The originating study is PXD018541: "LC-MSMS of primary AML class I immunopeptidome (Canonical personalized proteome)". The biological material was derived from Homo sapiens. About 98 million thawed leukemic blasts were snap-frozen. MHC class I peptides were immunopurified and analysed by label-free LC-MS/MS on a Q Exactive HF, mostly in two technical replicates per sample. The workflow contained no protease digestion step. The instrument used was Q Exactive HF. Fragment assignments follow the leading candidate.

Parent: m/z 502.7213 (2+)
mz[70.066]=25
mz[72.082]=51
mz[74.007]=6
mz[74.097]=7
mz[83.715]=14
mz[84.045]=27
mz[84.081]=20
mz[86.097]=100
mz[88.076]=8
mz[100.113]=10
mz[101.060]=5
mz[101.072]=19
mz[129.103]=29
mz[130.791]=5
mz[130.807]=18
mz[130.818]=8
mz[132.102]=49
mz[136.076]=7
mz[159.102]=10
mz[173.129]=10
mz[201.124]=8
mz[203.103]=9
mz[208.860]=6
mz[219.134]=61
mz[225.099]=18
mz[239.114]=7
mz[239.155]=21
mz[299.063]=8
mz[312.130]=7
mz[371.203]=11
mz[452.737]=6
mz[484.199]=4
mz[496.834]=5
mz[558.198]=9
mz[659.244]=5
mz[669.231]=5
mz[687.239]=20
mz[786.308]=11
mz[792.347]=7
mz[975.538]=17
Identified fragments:
y1: 132.102
y2: 219.134
b2: 225.099
b3: 312.130
b5: 558.198
b6: 687.239
b7: 786.308
y2-H2O: 201.124
b6-H2O: 669.231
a6: 659.244
V immonium: 72.082
E-H2O immonium: 84.045
L/I immonium: 86.097
Possible sequences:
1) SHSMDEVSL, 0.99
Formula: C40H65N11O17S; Calculated mass: 1003.4281 Da; Intensity explained: 55%; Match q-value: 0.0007; Protein: Spermine oxidase (SMOX, Q9NWM0); Position in protein: 211-219; Precursor neutral mass: 1003.428 Da; Order not fixed by the main ion series: S1-H2, M4-D5